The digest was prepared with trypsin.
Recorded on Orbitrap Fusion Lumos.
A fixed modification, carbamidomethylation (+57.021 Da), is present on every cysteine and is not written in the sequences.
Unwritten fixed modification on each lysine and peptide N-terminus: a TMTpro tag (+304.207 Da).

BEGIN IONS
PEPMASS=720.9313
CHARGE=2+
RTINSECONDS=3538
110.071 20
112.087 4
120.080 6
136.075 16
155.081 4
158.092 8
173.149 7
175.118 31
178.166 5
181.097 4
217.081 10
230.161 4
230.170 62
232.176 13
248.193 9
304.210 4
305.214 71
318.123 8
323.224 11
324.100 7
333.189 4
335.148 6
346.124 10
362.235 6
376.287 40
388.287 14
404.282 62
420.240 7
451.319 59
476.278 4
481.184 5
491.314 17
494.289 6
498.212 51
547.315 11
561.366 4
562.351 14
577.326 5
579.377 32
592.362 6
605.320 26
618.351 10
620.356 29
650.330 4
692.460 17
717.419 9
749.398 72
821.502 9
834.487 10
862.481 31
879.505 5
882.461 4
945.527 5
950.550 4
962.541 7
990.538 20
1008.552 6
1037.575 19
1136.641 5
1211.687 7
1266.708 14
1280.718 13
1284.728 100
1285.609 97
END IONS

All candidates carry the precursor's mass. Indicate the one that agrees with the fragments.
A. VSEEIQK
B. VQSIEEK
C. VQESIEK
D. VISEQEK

Candidate A: VSEEIQK. Totals of matched b and y ions: 12 for A, 4 for B, 4 for C and 4 for D.

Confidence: 0.99
Identified fragments: [(305.214, "whole tag"), (346.124, "int(SEE)"), (376.287, "a(1)"), (404.282, "b(1)"), (451.319, "y(1)"), (491.314, "b(2)"), (561.366, "y(2)-H2O"), (562.351, "y(2)-NH3"), (579.377, "y(2)"), (592.362, "a(3)"), (620.356, "b(3)"), (692.460, "y(3)"), (749.398, "b(4)"), (821.502, "y(4)"), (834.487, "a(5)"), (862.481, "b(5)"), (950.550, "y(5)"), (962.541, "a(6)"), (990.538, "b(6)"), (1037.575, "y(6)")]
Looks chimeric with: GNAAVLDYCR, 2+, precursor 721.87. Ions: y(1) 175.118, y(2) 335.148, b(2) 476.278, y(3) 498.212, b(3) 547.315, b(4) 618.351, b(5) 717.419, b(7) 945.527